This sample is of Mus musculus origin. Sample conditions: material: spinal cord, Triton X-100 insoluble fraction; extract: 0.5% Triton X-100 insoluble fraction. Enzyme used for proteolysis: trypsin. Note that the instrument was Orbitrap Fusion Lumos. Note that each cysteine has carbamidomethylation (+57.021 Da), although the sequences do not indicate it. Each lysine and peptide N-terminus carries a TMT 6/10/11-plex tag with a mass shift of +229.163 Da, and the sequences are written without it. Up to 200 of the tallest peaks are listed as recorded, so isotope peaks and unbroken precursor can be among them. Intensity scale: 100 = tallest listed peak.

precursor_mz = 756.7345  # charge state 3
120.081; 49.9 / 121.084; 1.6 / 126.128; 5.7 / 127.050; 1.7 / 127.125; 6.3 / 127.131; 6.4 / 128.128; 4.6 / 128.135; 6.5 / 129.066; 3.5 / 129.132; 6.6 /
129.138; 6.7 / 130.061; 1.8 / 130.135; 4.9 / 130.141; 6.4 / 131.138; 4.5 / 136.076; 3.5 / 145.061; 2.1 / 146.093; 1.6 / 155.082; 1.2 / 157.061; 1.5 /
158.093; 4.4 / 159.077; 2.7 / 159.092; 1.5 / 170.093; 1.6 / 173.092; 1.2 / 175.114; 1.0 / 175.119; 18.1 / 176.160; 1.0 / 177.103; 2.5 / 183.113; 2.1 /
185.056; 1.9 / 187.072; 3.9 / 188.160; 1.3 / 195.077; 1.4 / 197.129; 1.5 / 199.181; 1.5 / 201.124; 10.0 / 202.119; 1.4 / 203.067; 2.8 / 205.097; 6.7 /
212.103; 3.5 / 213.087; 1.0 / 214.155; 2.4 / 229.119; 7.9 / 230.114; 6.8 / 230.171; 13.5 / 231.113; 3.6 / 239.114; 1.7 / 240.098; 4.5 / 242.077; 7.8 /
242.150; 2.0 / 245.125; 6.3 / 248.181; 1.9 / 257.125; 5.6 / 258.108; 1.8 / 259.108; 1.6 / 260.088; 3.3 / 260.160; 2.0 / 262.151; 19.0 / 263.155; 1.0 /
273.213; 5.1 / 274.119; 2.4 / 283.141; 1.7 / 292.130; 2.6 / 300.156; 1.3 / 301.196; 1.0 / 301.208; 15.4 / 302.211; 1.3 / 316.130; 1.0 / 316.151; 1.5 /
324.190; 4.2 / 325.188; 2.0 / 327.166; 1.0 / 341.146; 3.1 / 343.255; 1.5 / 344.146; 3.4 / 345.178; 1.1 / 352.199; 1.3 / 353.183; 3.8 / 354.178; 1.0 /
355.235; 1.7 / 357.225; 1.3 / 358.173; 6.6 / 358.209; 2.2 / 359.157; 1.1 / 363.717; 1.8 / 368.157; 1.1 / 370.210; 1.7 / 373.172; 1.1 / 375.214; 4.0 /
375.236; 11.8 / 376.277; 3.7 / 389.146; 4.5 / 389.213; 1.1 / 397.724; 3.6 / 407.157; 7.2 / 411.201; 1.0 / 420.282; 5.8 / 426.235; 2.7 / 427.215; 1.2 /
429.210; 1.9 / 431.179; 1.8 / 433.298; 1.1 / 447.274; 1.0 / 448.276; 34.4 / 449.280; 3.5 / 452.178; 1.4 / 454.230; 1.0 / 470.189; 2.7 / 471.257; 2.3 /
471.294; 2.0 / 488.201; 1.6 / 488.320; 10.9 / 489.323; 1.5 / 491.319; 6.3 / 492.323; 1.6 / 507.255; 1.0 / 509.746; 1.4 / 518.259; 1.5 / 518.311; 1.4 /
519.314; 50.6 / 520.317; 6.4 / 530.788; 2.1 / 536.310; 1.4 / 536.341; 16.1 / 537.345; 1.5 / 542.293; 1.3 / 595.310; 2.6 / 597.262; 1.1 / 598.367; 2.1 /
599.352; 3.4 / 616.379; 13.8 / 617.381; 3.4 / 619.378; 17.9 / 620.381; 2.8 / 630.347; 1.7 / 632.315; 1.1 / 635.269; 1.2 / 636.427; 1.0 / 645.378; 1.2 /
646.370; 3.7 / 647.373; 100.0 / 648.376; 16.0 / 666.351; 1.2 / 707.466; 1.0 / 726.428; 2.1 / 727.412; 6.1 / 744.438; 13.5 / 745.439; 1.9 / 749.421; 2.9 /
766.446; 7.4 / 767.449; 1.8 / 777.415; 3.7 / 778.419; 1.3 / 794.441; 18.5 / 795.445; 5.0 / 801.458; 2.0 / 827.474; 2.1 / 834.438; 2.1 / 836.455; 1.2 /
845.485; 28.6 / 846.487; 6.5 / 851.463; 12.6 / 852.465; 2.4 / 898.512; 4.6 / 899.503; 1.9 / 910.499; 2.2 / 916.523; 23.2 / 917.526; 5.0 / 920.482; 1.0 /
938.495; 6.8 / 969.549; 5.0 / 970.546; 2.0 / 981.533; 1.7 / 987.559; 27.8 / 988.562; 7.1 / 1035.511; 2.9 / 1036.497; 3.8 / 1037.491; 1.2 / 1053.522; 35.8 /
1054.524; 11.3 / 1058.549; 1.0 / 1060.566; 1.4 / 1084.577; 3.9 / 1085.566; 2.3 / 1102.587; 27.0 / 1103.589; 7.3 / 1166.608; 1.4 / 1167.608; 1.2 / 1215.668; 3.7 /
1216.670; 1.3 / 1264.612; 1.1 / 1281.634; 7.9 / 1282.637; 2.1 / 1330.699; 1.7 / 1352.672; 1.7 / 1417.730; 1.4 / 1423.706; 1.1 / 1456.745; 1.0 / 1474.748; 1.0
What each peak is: 120.081 imm F | 121.084 imm F 13C | 126.128 reporter ion | 127.050 int(GS-H2O) | 127.125 reporter ion | 127.131 reporter ion | 128.128 reporter ion | 128.135 reporter ion | 129.132 reporter ion | 129.138 reporter ion | 130.135 reporter ion | 130.141 reporter ion | 131.138 reporter ion | 145.061 int(GS) | 155.082 int(AT-H2O) | 158.093 y1-NH3 | 159.077 int(DA-CO) | 173.092 int(AT) | 175.119 y1 | 177.103 int(FG-CO) | 183.113 int(LS-H2O) | 185.056 int(SD-H2O) | 187.072 int(DA) | 201.124 int(LS) | 202.119 int(TQ-CO) | 203.067 int(SD) | 205.097 int(FG) | 212.103 int(TQ-H2O) | 214.155 int(QL-CO) | 229.119 int(DL) | 230.114 int(TQ) | 230.171 tag ion | 242.077 int(GSD-H2O) | 242.150 int(QL) | 245.125 y2-NH3 | 257.125 int(QQ) | 258.108 int(DAA) | 260.088 int(GSD) | 262.151 y2 | 263.155 y2 13C | 273.213 a1 | 274.119 int(FGS-H2O) | 292.130 int(FGS) | 300.156 int(LDA) | 301.208 b1 | 302.211 b1 13C | 316.151 int(SDL) | 344.146 int(DLD) | 355.235 int(QLL) | 357.225 y3-H2O | 358.173 int(TQQ) | 358.209 y3-NH3 | 359.157 int(DAAT) | 363.717 y6-H2O++ | 370.210 int(QQL) | 373.172 int(GSDL) | 375.236 y3 | 407.157 int(FGSD) | 420.282 a2 | 429.210 int(ATQQ) | 431.179 int(SDLD) | 448.276 b2 | 449.280 b2 13C | 471.257 int(TQQL) | 471.294 y4-NH3 | 488.320 y4 | 489.323 y4 13C | 491.319 a3 | 492.323 a3 13C | 519.314 b3 | 520.317 b3 13C | 598.367 y5-H2O | 599.352 y5-NH3 | 616.379 y5 | 617.381 y5 13C | 619.378 a4 | 620.381 a4 13C | 630.347 b4-NH3 | 647.373 b4 | 648.376 b4 13C | 726.428 y6-H2O | 727.412 y6-NH3 | 744.438 y6 | 745.439 y6 13C | 766.446 a5 | 767.449 a5 13C | 777.415 b5-NH3 | 778.419 b5-NH3 13C | 794.441 b5 | 795.445 b5 13C | 827.474 y7-H2O | 834.438 b6-NH3 | 845.485 y7 | 846.487 y7 13C | 851.463 b6 | 852.465 b6 13C | 898.512 y8-H2O | 899.503 y8-NH3 | 910.499 a7 | 916.523 y8 | 917.526 y8 13C | 920.482 b7-H2O | 938.495 b7 | 969.549 y9-H2O | 970.546 y9-H2O 13C | 987.559 y9 | 988.562 y9 13C | 1035.511 b8-H2O | 1036.497 b8-NH3 | 1037.491 b8-NH3 13C | 1053.522 b8 | 1054.524 b8 13C | 1084.577 y10-H2O | 1085.566 y10-NH3 | 1102.587 y10 | 1103.589 y10 13C | 1166.608 b9 | 1167.608 b9 13C | 1215.668 y11 | 1216.670 y11 13C | 1264.612 b10-NH3 | 1281.634 b10 | 1282.637 b10 13C | 1330.699 y12 | 1352.672 b11 | 1417.730 y13 | 1423.706 b12 | 1456.745 y14-H2O | 1474.748 y14
Sequences that fit:
#1 AFAQFGSDLDAATQQLLSR | 99%
Calculated mass: 2267.1749 Da | Explained intensity: 87% | From protein: ATP synthase F(1) complex subunit alpha, mitochondrial (Atp5f1a, Q03265) | Organism: Mus musculus | Precursor neutral mass: 2267.182 Da | Order not fixed by the main ion series: none